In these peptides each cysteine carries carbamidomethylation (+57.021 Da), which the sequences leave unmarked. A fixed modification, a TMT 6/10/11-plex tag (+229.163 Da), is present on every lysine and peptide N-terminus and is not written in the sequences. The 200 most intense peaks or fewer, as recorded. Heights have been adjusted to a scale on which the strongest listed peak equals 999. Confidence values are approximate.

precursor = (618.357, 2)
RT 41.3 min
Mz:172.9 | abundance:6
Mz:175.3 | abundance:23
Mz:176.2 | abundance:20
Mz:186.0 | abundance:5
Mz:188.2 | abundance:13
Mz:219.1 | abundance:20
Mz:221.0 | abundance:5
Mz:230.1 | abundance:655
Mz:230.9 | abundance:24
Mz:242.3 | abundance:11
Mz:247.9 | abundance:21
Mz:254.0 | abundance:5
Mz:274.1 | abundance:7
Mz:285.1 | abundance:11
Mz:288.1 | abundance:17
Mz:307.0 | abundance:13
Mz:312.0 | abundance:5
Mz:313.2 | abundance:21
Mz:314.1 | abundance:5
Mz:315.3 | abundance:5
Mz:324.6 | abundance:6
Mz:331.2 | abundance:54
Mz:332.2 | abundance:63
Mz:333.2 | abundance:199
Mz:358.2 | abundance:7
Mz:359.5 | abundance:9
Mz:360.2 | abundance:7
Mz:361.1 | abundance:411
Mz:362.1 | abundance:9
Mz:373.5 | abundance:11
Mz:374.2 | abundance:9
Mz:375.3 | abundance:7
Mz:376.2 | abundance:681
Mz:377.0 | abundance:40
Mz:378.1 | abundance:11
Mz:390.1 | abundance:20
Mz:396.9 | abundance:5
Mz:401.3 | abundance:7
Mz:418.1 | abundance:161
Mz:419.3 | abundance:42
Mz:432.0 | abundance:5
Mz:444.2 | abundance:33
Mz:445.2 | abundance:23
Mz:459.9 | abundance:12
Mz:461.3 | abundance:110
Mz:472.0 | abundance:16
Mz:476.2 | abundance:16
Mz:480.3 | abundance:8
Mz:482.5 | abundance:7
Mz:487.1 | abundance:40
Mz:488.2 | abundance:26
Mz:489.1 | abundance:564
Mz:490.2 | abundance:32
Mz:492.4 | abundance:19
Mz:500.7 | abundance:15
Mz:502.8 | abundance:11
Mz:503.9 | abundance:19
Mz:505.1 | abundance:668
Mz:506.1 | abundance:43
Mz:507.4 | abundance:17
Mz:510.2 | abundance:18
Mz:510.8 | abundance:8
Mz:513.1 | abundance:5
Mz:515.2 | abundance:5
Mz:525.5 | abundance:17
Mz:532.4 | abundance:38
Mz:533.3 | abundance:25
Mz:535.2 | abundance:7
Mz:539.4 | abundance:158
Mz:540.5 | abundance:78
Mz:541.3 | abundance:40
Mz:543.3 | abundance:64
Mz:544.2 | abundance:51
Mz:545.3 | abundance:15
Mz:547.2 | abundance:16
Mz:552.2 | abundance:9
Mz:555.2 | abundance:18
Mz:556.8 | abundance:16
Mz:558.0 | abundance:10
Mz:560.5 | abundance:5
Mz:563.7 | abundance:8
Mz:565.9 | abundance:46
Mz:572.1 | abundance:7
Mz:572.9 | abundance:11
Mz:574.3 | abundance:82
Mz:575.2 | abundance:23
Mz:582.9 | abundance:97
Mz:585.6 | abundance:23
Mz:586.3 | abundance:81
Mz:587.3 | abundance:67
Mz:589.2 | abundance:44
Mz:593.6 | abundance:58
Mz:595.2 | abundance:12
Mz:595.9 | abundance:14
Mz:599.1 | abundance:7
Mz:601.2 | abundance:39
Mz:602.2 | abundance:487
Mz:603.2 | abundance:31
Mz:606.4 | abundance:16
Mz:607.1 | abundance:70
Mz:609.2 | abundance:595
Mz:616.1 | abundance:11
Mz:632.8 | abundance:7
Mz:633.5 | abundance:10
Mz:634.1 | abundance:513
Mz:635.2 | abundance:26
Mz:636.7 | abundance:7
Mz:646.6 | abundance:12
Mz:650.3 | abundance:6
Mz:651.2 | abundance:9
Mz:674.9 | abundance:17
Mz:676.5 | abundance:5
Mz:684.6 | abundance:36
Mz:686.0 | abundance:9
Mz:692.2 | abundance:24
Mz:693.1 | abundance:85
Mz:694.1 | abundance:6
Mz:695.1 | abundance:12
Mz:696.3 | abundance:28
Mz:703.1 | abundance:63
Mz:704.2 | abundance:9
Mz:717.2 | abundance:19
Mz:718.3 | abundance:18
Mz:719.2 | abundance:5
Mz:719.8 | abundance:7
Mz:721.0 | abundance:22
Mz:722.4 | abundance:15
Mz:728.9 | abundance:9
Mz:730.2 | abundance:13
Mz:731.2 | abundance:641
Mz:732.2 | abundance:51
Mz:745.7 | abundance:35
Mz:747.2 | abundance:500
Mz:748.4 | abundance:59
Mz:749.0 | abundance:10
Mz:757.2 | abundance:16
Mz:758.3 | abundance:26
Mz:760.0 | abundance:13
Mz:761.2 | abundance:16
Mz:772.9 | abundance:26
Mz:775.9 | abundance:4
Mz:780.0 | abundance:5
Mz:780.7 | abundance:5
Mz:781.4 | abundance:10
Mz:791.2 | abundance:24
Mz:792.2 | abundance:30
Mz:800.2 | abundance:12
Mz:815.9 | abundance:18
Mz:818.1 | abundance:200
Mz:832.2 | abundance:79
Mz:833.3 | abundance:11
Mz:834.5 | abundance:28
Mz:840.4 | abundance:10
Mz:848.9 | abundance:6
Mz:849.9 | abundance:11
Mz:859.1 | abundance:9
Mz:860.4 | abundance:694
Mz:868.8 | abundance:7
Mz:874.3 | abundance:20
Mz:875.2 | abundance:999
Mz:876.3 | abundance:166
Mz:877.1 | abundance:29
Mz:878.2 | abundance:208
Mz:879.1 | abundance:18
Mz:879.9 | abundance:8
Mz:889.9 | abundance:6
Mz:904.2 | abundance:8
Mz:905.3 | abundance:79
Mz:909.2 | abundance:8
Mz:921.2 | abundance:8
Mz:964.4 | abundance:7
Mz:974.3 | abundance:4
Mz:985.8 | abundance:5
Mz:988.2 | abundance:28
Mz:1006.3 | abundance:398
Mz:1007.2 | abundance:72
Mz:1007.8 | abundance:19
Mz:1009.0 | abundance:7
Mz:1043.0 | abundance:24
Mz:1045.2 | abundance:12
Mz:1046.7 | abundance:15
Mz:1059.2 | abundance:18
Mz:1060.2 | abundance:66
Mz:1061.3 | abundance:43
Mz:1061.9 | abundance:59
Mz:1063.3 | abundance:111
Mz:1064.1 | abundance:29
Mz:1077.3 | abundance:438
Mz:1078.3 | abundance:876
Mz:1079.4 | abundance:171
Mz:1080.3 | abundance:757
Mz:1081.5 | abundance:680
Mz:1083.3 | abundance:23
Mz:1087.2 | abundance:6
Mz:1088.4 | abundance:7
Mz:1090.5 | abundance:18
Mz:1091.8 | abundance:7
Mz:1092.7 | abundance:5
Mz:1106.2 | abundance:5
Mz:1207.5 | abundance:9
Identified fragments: y6 (875.2), b6 (860.4), y1 (376.2), y2 (505.1), b5 (731.2), prec-H2O 2+ (609.2), b3 (489.1), y3 (634.1), y4 (747.2), b4 (602.2), b1 (361.1), y5 (818.1), a1 (333.2), y6 13C (876.3), b2 (418.1), a3 (461.3), a4 (574.3), y4 13C (748.4), b5 13C (732.2), y2 13C (506.1), y2-H2O (487.1), b3 13C (490.2), b4 13C (603.2), y3 13C (635.2), b1 13C (362.1)
ID: MGALEEK
Est. probability: 99%
PTMs: only the fixed ones
Formula: C48[13C]8H96N10[15N]2O16S
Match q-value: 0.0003
Protein: Liprin-alpha-3 (Ppfia3, P60469)
Organism: Mus musculus
Precursor neutral mass: 1234.699 Da
Residues whose order the peaks leave open: none

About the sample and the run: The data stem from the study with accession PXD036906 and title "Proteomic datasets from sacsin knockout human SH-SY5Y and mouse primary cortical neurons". Species sampled: Mus musculus. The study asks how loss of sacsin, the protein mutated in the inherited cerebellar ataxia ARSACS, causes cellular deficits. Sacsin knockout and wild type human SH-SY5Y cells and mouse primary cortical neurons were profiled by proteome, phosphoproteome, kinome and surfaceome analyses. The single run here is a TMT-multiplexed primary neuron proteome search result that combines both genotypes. Proteolysis: trypsin. Fragmentation technique: CID. Fragments were measured at unit resolution, so match them within 0.5 m/z.